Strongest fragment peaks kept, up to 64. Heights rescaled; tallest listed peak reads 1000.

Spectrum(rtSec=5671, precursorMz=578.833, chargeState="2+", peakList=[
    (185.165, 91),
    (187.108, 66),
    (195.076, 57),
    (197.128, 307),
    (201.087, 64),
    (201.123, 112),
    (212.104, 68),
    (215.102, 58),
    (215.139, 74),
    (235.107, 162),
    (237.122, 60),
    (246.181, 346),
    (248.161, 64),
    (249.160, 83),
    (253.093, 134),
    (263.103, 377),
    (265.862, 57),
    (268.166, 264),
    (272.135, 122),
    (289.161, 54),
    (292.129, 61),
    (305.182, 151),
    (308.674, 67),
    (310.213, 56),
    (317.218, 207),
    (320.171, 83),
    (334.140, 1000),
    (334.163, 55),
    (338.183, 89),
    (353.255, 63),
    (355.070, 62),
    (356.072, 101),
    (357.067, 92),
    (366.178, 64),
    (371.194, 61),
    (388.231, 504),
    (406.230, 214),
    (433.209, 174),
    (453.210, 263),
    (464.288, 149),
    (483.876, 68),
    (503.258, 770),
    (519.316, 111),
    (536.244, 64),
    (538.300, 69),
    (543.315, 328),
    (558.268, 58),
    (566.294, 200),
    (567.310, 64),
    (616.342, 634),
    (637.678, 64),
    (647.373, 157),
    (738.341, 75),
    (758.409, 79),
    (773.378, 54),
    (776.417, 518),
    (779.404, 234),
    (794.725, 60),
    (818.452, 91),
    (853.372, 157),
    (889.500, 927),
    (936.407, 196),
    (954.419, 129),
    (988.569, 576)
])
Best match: APVLEQITGTK
Chance of being right: 99%
Mods: none; Monoisotopic mass: 1155.6499 Da; Matched intensity: 30%; Backbone bonds with an ion: 9 of 10; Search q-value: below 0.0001; Source protein: Exonuclease SbcC (sbcC, Q8KDA7); Taxon: Chlorobaculum tepidum; Neutral mass: 1155.651 Da
Fragment matches:
ion	m/z
y_2	248.161
b_3	268.166
y_3	305.182
internal-PVL	310.213
internal-LEQ	371.194
y_4	406.230
y_5	519.316
y_10++	543.315
internal-PVLEQ	567.310
y_6	647.373
y_7-H2O	758.409
y_7	776.417
y_8	889.500
y_9	988.569
Likely co-fragmented peptide: SIHDIGDDTYIDVNR [z=3] - b_2 201.123, y_2 289.161, b_3 338.183, y_3 388.231, b_4 453.210, y_4 503.258, b_5 566.294, y_5 616.342, b_7 738.341, y_6 779.404, b_8 853.372, b_9 954.419

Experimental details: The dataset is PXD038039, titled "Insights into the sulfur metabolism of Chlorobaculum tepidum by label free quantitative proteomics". The sample was taken from Chlorobaculum tepidum TLS. Sample conditions: material: whole cell lysate; time: 20 hours post incubation. Protease for the digest: trypsin. Peptide fragmentation: HCD.